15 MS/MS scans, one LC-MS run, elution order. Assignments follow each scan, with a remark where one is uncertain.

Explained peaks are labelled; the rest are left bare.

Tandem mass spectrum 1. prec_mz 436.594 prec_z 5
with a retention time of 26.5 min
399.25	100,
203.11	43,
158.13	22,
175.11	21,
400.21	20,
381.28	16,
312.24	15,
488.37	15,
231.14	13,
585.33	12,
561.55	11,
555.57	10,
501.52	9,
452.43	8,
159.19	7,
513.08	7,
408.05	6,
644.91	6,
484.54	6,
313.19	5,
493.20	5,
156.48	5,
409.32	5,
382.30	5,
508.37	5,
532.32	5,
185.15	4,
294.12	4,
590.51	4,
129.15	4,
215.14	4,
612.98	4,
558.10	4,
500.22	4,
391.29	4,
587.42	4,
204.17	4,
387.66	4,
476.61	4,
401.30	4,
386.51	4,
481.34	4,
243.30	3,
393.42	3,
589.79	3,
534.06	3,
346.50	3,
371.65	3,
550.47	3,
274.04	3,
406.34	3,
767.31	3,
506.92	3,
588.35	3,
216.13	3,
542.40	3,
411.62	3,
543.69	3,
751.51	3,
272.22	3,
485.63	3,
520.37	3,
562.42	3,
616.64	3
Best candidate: unknown

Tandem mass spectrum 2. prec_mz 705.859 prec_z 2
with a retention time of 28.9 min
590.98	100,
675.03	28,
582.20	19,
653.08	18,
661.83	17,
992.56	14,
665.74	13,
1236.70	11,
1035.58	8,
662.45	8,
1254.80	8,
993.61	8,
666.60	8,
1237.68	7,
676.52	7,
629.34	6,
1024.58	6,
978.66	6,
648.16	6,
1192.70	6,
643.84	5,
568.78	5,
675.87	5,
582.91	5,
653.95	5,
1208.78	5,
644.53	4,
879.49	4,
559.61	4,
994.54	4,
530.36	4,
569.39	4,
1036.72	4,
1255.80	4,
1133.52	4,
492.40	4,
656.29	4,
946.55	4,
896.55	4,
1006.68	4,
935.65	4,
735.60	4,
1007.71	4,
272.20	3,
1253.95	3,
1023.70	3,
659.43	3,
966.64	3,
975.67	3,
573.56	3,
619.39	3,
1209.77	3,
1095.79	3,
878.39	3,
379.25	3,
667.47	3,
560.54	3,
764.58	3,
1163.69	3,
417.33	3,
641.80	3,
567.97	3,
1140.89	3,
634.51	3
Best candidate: unassigned

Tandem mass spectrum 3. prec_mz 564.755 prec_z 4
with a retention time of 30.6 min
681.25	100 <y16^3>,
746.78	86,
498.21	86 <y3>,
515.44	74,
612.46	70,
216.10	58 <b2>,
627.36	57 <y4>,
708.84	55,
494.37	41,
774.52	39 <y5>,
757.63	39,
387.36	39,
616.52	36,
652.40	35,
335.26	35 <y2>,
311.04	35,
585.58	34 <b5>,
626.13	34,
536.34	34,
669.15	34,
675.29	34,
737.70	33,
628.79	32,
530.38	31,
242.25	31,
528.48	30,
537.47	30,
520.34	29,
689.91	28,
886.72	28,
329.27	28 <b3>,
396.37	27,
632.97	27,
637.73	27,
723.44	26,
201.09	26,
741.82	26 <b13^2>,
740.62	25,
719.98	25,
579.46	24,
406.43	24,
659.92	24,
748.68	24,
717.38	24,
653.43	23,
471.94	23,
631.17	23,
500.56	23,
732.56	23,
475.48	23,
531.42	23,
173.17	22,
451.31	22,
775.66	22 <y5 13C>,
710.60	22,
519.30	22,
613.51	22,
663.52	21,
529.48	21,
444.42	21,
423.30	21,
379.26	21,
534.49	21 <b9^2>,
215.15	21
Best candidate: SKIQKLESDVSTQM(+15.99)EYC(+57.02)R and a calcium ion in place of two protons (+37.947 Da), position not fixed by the fragments
Confidence: strong, 90%

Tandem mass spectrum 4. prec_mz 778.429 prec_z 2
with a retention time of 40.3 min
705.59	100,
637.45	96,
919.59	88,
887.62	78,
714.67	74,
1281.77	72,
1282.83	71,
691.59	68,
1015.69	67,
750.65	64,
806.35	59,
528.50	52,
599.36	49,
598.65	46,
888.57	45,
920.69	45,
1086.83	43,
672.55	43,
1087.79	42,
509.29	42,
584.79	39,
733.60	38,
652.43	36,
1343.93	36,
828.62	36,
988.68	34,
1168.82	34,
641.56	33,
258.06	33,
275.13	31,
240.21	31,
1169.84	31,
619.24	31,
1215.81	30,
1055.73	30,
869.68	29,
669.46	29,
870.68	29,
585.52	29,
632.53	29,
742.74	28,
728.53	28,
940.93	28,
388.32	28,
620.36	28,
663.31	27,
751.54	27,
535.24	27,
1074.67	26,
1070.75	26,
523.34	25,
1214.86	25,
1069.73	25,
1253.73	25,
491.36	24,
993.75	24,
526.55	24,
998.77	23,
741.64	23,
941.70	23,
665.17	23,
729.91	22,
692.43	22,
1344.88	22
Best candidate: unassigned

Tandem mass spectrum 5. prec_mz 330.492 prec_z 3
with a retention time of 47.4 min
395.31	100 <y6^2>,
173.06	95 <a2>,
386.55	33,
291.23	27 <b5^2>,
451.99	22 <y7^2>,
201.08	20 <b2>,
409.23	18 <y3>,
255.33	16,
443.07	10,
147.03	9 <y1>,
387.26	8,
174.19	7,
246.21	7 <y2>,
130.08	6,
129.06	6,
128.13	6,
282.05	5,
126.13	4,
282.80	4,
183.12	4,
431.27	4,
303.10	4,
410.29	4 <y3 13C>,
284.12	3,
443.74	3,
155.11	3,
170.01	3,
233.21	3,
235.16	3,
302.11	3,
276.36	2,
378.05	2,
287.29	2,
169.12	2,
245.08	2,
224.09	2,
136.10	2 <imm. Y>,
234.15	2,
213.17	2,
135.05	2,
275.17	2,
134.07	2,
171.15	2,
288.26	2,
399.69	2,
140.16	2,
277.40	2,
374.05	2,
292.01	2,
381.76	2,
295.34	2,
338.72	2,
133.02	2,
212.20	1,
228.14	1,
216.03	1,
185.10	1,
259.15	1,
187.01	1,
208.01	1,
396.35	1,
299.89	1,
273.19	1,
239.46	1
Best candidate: SLINDYVK + a calcium ion in place of two protons (+37.947 Da) (site open)
Confidence: strong, 90%

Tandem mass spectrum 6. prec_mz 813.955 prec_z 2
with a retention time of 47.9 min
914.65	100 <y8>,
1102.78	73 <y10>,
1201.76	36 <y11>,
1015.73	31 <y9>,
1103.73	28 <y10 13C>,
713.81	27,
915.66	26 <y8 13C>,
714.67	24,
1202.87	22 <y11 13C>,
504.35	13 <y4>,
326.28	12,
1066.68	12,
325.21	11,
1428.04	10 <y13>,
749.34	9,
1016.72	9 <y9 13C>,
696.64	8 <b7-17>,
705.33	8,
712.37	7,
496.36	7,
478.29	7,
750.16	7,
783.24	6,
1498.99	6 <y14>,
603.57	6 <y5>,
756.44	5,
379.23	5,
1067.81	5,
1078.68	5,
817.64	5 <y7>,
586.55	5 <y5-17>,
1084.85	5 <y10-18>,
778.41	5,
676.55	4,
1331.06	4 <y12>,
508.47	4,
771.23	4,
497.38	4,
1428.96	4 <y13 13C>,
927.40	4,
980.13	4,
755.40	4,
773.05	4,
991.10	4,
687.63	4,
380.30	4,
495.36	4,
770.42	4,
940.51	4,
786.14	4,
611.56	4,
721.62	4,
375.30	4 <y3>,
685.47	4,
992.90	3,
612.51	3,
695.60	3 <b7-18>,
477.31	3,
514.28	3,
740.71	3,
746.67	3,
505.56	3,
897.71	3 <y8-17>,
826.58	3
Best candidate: KAPQ(+0.98)VSTPTLVEISR
Confidence: strong, 95%
Molecular formula: C71H123N19O24
Theoretical neutral mass: 1625.8988 Da
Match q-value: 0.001
Residues whose order the peaks leave open: T9-L10, I13-R15

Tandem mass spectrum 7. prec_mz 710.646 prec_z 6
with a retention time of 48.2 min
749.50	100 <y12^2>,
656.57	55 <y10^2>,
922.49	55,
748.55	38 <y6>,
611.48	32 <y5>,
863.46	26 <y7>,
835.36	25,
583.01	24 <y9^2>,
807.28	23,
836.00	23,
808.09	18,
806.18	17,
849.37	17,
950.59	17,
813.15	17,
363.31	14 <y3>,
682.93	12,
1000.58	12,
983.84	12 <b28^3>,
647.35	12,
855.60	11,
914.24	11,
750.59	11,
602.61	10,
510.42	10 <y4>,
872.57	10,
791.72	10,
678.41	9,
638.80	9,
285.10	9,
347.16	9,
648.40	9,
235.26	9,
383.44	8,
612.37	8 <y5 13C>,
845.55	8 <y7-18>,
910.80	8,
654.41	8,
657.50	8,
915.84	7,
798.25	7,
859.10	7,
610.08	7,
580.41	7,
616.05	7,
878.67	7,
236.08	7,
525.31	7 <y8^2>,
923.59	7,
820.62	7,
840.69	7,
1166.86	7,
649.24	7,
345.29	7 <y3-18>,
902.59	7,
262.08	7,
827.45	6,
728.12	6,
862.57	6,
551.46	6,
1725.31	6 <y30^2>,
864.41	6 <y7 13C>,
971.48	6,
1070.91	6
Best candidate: TVTNAEGHTETTKEVVK(+14.02)SEDGSDC(+57.02)GDADFDWDHTFSTR
Confidence: very weak, 25%
Not ruled out: TVTNAEGHTETTKEVVKSE(+14.02)DGSDC(+57.02)GDADFDWDHTFSTR (very weak, 15%); TVTNAEGHTETTKEVVKSED(+14.02)GSDC(+57.02)GDADFDWDHTFSTR (very weak, 10%); TVTNAEGHTETTKEVVKSEDGSD(+14.02)C(+57.02)GDADFDWDHTFSTR (very weak, 10%); none of these (weak, 40%)
The doubt is over which residue is modified.

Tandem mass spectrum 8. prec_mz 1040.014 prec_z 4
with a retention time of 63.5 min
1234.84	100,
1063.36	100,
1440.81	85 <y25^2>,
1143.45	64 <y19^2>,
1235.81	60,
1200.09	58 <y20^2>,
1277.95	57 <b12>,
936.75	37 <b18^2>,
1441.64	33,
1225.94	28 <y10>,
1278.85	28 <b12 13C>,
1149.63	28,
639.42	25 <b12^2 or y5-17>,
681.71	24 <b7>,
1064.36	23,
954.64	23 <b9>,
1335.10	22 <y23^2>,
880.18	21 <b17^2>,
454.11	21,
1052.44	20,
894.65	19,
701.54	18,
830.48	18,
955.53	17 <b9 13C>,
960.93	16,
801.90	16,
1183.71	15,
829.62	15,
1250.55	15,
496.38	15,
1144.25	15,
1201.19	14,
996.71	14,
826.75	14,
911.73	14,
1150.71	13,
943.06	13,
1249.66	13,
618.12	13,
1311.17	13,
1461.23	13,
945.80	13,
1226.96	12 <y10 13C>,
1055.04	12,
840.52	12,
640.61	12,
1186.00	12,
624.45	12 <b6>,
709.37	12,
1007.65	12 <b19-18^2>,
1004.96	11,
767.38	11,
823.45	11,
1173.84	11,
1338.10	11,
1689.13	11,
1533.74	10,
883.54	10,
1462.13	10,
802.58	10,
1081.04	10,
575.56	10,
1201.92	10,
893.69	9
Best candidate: KPPDADGC(+57.02)LHADPDLGVLC(+57.02)PTGC(+57.02)Q(+0.98)LQDTLVKQERPVR
Confidence: very weak, 30%
Not ruled out: KPPDADGC(+57.02)LHADPDLGVLC(+57.02)PTGC(+57.02)QLQ(+0.98)DTLVKQERPVR (very weak, 30%); KPPDADGC(+57.02)LHADPDLGVLC(+57.02)PTGC(+57.02)QLQDTLVKQ(+0.98)ERPVR (very weak, 25%); none of these (very weak, 15%)
The doubt is over which residue is modified.

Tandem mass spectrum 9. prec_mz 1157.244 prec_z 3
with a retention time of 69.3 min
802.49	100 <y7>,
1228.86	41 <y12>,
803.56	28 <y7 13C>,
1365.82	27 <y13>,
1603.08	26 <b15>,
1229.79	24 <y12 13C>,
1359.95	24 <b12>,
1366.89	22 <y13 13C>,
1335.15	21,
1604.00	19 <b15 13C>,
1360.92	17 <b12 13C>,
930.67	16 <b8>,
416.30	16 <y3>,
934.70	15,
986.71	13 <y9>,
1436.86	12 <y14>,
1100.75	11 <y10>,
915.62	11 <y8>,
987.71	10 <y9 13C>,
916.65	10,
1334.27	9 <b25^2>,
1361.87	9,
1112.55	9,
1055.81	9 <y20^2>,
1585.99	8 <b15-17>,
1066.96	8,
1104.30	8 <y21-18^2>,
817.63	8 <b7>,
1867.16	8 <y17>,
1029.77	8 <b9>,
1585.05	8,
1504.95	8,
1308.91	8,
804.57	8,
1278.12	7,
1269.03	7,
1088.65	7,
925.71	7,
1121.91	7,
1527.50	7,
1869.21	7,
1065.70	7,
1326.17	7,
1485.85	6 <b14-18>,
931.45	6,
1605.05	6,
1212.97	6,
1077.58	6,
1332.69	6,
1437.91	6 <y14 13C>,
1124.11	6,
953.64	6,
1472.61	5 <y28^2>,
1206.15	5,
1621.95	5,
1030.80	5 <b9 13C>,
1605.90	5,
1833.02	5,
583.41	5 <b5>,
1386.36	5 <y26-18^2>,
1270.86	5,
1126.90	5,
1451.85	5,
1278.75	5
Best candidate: YSFKGPHLVQSDGSVPFWAHAGNAIPSSDQIR with an M+1 precursor
Confidence: moderate, 65%
Not ruled out: YSFKGPHLVQSDGSVPFWAHAGN(+0.98)AIPSSDQIR (very weak, 15%); none of these (very weak, 20%)

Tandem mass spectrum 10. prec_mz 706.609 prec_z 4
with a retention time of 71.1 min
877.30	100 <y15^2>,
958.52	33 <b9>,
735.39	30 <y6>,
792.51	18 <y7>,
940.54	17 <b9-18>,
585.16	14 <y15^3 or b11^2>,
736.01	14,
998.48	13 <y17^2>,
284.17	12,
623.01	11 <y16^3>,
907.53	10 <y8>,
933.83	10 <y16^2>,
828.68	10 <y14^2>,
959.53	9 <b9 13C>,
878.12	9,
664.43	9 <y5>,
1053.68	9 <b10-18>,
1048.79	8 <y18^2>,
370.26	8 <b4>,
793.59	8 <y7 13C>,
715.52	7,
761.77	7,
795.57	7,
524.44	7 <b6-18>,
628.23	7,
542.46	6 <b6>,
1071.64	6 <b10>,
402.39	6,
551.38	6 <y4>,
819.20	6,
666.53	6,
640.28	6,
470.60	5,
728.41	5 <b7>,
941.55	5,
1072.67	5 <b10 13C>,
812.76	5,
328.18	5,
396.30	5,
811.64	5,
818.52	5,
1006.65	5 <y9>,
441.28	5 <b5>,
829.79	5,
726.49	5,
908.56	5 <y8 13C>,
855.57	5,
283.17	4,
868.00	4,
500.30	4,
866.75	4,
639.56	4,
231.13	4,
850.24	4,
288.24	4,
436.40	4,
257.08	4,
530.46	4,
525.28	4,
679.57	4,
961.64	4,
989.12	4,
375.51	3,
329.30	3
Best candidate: LGAQATWTELPWPHTKVDGALC(+57.02)TE(+14.02)K
Confidence: moderate, 80%
Not ruled out: LGAQATWTELPWPHTKVDGALC(+57.02)TEK(+14.02) (very weak, 5%); none of these (very weak, 15%)
The doubt is over which residue is modified.

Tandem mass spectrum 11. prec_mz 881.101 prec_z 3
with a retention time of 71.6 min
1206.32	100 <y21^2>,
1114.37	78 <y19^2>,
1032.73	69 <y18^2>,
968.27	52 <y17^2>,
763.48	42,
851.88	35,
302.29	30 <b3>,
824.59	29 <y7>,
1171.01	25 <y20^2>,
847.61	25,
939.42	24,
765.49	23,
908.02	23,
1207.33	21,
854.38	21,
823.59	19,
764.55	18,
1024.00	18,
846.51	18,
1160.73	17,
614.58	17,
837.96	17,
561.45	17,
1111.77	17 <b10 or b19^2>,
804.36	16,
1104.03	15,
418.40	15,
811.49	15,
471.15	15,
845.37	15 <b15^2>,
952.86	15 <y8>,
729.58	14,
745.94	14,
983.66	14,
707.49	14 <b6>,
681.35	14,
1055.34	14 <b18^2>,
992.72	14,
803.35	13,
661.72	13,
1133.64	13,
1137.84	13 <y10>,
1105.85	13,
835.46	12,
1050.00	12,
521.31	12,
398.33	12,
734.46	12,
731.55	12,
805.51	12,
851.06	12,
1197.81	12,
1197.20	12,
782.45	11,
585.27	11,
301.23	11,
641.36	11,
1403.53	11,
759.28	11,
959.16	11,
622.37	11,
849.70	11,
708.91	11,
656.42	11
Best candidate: VMAIYEGFTVQNEANKYQLSVSK and a sodium ion in place of a proton (+21.982 Da), position not fixed by the fragments
Confidence: strong, 90%

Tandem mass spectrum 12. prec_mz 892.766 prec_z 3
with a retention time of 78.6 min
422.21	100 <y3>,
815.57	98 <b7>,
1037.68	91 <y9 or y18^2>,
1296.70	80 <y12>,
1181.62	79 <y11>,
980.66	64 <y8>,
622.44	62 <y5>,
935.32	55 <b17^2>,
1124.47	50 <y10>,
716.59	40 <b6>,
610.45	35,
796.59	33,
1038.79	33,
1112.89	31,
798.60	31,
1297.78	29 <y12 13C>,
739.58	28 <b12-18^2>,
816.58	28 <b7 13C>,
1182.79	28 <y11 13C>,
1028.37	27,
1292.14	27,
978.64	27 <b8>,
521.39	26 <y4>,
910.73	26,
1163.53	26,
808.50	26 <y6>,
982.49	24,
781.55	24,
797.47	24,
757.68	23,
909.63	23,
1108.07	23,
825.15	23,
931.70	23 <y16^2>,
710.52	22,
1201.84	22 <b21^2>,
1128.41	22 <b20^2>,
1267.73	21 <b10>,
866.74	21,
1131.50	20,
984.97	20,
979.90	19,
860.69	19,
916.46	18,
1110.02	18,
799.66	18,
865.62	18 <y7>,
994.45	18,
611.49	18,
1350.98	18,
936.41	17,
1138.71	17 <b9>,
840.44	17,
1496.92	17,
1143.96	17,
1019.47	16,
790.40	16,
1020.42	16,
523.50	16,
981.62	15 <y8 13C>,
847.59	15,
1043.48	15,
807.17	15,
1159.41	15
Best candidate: AKQQFLVYC(+57.02)EIDGSGN(+0.98)GWTVFQK
Confidence: strong, 95%
Molecular formula: C121H178N30O37S
Theoretical neutral mass: 2675.2690 Da
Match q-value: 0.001
Residues whose order the peaks leave open: A1-L6, S14-G15, Q22-K23

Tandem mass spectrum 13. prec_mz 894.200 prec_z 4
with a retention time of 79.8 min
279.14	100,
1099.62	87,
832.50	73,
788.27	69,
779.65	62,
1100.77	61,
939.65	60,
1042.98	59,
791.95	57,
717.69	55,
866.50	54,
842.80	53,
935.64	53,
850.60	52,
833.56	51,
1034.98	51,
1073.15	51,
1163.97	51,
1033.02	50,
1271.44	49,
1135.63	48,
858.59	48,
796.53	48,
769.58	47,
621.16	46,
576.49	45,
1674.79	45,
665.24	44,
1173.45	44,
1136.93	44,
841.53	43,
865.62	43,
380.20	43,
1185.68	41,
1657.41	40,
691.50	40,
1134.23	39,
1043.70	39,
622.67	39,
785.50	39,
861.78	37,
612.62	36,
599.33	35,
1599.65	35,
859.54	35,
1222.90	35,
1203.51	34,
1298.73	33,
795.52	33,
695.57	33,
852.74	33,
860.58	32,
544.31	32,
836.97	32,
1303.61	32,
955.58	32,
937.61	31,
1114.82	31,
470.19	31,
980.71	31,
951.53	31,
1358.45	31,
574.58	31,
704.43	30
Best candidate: unidentified

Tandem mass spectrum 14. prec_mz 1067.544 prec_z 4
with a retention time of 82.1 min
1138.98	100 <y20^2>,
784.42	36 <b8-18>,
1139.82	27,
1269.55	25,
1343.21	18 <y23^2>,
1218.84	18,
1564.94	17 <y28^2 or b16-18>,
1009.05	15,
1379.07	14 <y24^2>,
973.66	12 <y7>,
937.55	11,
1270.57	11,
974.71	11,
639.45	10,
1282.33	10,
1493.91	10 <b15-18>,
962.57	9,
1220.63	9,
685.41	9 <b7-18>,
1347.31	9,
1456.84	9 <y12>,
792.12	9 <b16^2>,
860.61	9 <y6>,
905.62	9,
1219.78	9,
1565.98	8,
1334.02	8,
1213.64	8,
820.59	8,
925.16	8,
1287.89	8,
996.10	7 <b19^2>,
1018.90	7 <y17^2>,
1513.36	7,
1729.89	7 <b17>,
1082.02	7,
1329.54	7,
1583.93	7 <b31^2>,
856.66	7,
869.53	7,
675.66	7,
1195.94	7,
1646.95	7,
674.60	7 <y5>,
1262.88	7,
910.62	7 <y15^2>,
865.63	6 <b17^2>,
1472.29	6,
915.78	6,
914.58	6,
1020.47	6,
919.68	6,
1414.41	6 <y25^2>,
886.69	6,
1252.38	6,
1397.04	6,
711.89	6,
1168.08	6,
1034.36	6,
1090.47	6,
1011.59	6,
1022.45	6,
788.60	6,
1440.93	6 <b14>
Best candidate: EFGSPQGVSLHSVDAAFTC(+57.02)PGSSQ(+0.98)LHIVAGQKLWWLDLK
Confidence: weak, 45%
Not ruled out: EFGSPQGVSLHSVDAAFTC(+57.02)PGSSQLHIVAGQ(+0.98)KLWWLDLK (very weak, 25%); EFGSPQGVSLHSVDAAFTC(+57.02)PGSSQLHIVAGQKLWWLDLK with an M+1 precursor (very weak, 10%); none of these (very weak, 20%)

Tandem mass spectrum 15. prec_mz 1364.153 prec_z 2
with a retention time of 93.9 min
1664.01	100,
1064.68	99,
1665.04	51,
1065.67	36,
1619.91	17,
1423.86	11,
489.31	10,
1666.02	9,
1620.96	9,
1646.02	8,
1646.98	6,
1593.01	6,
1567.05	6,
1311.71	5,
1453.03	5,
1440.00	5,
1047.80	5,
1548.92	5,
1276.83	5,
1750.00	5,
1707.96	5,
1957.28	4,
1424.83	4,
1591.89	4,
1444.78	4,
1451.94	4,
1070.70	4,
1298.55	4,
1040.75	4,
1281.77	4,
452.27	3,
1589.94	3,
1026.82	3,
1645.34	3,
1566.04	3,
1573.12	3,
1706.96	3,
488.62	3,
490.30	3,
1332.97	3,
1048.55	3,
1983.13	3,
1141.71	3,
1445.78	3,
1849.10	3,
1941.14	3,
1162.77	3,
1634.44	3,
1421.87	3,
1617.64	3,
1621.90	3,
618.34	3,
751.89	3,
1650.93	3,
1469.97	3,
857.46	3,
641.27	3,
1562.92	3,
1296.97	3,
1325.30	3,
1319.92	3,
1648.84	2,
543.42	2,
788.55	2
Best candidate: unassigned

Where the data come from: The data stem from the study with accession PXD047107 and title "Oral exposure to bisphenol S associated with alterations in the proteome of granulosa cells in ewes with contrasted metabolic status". Sample organism: Ovis aries. Recorded for this sample: strain: Ile-de-France; material: granulosa cells from preovulatory follicles; fraction: gel band 2. The protease used was trypsin. MS/MS acquired on LTQ Orbitrap Velos. MS2 resolution: low (0.5 m/z tolerance).